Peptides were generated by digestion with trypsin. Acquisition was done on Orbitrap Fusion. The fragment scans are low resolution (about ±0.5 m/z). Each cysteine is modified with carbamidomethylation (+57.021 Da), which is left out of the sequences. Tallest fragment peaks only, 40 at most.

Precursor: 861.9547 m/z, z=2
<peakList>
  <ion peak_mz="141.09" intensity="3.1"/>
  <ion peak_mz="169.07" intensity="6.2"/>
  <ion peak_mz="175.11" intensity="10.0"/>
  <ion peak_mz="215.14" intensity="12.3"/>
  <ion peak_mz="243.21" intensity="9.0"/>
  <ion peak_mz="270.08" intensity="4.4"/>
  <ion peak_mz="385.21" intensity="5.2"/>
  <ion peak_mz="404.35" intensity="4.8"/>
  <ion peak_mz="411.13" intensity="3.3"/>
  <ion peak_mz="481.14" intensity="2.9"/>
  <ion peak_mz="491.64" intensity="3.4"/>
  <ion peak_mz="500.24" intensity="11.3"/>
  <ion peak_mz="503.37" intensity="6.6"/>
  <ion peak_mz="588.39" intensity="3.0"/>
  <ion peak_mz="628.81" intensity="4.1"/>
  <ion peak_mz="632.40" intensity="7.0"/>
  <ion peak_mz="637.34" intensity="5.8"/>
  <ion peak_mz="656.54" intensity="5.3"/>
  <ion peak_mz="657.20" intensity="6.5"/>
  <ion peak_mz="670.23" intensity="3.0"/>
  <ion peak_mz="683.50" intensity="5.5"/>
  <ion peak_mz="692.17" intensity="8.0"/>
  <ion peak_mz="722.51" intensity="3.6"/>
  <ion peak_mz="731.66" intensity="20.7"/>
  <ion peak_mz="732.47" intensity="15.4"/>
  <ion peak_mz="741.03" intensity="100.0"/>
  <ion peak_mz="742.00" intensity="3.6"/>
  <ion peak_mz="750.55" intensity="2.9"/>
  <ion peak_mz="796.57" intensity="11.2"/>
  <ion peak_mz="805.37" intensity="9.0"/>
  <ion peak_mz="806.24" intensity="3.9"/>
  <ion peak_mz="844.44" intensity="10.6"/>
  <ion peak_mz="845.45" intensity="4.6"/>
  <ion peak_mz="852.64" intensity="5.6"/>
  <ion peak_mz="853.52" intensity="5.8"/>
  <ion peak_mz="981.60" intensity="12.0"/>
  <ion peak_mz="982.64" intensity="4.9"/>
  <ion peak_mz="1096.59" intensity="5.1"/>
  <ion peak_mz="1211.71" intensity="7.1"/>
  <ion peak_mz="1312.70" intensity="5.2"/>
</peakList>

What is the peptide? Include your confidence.
IEPATDDHLVEVTKR (high)

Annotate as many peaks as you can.
y1 175.11, y3 404.35, y4 503.37, y5 632.40, y7 844.44, y8 981.60, y9 1096.59, y10 1211.71, y11 1312.70, y13^2 741.03, y14^2 805.37, b2 243.21, b4 411.13, y12-18^2 683.50, y14-18^2 796.57, a2 215.14, y7 iso1 845.45, y8 iso1 982.64

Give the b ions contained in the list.
b2 and b4.

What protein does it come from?
Pyridoxamine 5'-phosphate oxidase-related, FMN-binding protein (MSMEI_5565, I7FL29), residues 88 to 102.

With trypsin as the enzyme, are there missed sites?
1 missed: after K14.

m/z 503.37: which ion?
Peak m/z 503.37 -> y4: the last 4 residues (VTKR), charge 1+.